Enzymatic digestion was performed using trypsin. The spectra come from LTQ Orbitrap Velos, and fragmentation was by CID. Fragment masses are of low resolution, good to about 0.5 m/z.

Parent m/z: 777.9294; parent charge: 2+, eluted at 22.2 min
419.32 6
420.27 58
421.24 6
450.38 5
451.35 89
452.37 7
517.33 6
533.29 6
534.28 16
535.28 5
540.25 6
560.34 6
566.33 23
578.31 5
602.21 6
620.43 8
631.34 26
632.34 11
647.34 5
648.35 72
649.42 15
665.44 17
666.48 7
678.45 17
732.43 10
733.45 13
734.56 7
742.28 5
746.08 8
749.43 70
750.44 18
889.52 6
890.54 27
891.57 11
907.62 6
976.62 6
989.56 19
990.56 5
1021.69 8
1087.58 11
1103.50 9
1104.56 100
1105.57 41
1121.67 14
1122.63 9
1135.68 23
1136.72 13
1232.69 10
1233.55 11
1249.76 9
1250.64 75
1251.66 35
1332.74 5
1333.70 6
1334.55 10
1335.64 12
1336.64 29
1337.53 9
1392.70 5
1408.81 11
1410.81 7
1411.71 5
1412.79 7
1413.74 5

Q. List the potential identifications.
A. [iTRAQ8plex]-DNNEIVDK[iTRAQ8plex]
ID confidence: very strong
Alternative assignments: none found

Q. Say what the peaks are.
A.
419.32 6 ?
420.27 58 b1
421.24 6 b1 13C
450.38 5 ?
451.35 89 y1
452.37 7 y1 13C
517.33 6 b2-NH3
533.29 6 ?
534.28 16 b2
535.28 5 b2 13C
540.25 6 ?
560.34 6 ?
566.33 23 y2
578.31 5 ?
602.21 6 ?
620.43 8 a3
631.34 26 b3-NH3
632.34 11 b3-NH3 13C
647.34 5 y3-H2O
648.35 72 b3
649.42 15 b3 13C
665.44 17 y3
666.48 7 y3 13C
678.45 17 ?
732.43 10 ?
733.45 13 ?
734.56 7 ?
742.28 5 ?
746.08 8 ?
749.43 70 a4
750.44 18 ?
889.52 6 y5-H2O
890.54 27 b5 or y5-NH3
891.57 11 ?
907.62 6 y5
976.62 6 ?
989.56 19 b6
990.56 5 b6 13C
1021.69 8 y6
1087.58 11 b7-NH3
1103.50 9 ?
1104.56 100 b7
1105.57 41 b7 13C
1121.67 14 ?
1122.63 9 ?
1135.68 23 y7
1136.72 13 y7 13C
1232.69 10 ?
1233.55 11 ?
1249.76 9 ?
1250.64 75 ?
1251.66 35 ?
1332.74 5 ?
1333.70 6 ?
1334.55 10 ?
1335.64 12 ?
1336.64 29 ?
1337.53 9 ?
1392.70 5 ?
1408.81 11 ?
1410.81 7 ?
1411.71 5 ?
1412.79 7 ?
1413.74 5 ?

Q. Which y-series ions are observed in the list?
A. y1, y2, y3, y5, y6 and y7.